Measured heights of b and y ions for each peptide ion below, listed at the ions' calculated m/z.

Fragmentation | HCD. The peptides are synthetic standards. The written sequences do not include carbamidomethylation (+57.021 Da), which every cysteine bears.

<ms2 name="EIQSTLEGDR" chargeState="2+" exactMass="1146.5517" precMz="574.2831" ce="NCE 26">
<mz_array>175.12 243.13 290.15 345.67 347.17 371.19 453.22 476.21 509.76 559.27 589.29 690.34 777.37 905.43</mz_array>
<intensity_array>6 15 3 2 38 11 23 46 3 2 46 37 100 56</intensity_array>
<annotation>"y1" "b2" "y2" "y6++" "y3" "b3" "y8++" "y4" "y9++" "b5" "y5" "y6" "y7" "y8"</annotation>
</ms2>

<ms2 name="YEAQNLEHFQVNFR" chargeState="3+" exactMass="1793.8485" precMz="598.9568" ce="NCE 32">
<mz_array>175.12 293.11 322.19 364.15 436.23 474.25 535.30 538.77 595.31 606.25 652.33 663.36 716.36 751.88 810.43 816.40 947.48 1076.53 1189.61 1303.65</mz_array>
<intensity_array>8 68 5 7 18 29 17 9 13 1 37 30 10 100 40 27 37 25 6 9</intensity_array>
<annotation>"y1" "b2" "y2" "b3" "y3" "y7++" "y4" "y8++" "y9++" "b5" "y10++" "y5" "y11++" "y12++" "y6" "y13++" "y7" "y8" "y9" "y10"</annotation>
</ms2>

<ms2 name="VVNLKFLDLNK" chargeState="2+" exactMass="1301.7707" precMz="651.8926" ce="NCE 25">
<mz_array>147.11 199.14 261.16 313.19 374.24 426.27 439.26 489.27 495.80 552.82 554.37 578.84 602.35 701.43 749.42 814.52 877.51 929.55 990.60 1042.63 1104.64 1156.67</mz_array>
<intensity_array>22 36 25 60 52 25 3 17 1 100 8 1 50 9 50 11 35 30 13 10 30 7</intensity_array>
<annotation>"y1" "b2" "y2" "b3" "y3" "b4" "y7++" "y4" "y8++" "y9++" "b5" "b10++" "y5" "b6" "y6" "b7" "y7" "b8" "y8" "b9" "y9" "b10"</annotation>
</ms2>

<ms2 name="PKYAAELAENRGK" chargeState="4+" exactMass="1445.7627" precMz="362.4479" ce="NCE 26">
<mz_array>147.11 195.11 204.13 226.15 230.63 237.64 263.15 266.15 302.16 329.85 330.67 337.68 360.24 387.21 389.22 394.22 450.58 458.75 460.26 474.28 494.26 529.78 531.29 544.27 603.32 611.31 660.34 674.36 675.36 773.42 787.44</mz_array>
<intensity_array>6 1 3 13 2 13 6 5 15 1 7 100 3 3 5 66 6 18 7 26 8 3 8 5 29 3 15 34 10 1 2</intensity_array>
<annotation>"y1" "b3++" "y2" "b2" "b4++" "y4++" "y7+++" "b5++" "y5++" "y9+++" "b6++" "y6++" "y3" "b7++" "b3" "y7++" "y12+++" "y8++" "b4" "y4" "y9++" "y10++" "b5" "b10++" "y5" "y11++" "b6" "y6" "y12++" "b7" "y7"</annotation>
</ms2>

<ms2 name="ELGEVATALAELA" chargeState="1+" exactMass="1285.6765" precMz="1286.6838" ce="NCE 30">
<mz_array>300.16 429.20 528.27 599.30 700.35 771.39 884.47 955.51</mz_array>
<intensity_array>48 57 36 56 35 100 67 51</intensity_array>
<annotation>"b3" "b4" "b5" "b6" "b7" "b8" "b9" "b10"</annotation>
</ms2>

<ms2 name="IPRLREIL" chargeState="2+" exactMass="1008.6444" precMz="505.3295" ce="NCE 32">
<mz_array>132.10 211.14 245.19 318.72 367.25 383.24 400.26 439.78 448.79 643.41 896.57</mz_array>
<intensity_array>5 2 1 6 3 16 3 7 100 5 2</intensity_array>
<annotation>"y1" "b2" "y2" "b5++" "b3" "b6++" "y6++" "b7++" "y7++" "y5" "y7"</annotation>
</ms2>